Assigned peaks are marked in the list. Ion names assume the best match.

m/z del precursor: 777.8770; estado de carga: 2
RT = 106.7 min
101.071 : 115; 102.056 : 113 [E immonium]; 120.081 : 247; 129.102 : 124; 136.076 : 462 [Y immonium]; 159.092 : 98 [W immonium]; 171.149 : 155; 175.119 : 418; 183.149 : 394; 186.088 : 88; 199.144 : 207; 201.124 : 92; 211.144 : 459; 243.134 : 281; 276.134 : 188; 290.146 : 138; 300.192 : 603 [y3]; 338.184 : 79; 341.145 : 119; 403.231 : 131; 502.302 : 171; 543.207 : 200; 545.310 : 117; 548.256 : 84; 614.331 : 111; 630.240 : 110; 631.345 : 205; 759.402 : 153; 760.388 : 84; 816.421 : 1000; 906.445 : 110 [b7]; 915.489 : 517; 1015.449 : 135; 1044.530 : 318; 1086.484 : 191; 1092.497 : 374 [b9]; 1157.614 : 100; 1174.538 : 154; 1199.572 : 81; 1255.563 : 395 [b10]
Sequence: KEIYDWAGEYPLA
Conf.: 0.65

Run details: Digested with trypsin. Fragmented by HCD.